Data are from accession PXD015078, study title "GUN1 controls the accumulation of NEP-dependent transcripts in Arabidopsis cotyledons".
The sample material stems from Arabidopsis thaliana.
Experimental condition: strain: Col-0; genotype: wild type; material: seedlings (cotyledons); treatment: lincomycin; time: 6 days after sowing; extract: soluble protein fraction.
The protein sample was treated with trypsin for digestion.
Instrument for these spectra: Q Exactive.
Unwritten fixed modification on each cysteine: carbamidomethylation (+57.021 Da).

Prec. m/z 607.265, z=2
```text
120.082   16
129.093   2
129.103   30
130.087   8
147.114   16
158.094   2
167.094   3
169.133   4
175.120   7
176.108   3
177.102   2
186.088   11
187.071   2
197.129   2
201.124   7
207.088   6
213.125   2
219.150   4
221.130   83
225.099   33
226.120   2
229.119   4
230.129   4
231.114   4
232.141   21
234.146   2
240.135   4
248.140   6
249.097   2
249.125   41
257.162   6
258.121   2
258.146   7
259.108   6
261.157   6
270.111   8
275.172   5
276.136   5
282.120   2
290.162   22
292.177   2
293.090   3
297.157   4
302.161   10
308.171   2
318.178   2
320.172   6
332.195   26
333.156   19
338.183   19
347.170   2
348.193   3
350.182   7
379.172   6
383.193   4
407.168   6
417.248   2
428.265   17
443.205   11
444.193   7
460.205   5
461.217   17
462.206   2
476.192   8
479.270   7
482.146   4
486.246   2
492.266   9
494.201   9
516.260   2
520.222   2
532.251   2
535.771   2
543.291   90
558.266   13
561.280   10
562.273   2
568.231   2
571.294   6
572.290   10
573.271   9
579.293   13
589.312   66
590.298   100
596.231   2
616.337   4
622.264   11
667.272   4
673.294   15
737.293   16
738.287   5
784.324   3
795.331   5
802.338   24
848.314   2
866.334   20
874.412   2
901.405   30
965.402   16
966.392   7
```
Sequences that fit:
1. TFVEN(deam)GM(ox)ADGR (prob. 99%)
Formula: C49H76N14O20S
Calculated mass: 1212.5081 Da
Share of listed intensity explained: 29%
Bond coverage: 7 of 10
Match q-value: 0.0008
Peak identities:
imm. F	120.082
y1-NH3	158.094
y1	175.120
a2	221.130
b2-H2O	231.114
y2	232.141
b2	249.125
y3	347.170
b3	348.193
y6-CH4SO	558.266
y6	622.264
y7-CH4SO	673.294
y7	737.293
y8-CH4SO	802.338
y8-H2O	848.314
y8	866.334
y9-CH4SO	901.405
y9	965.402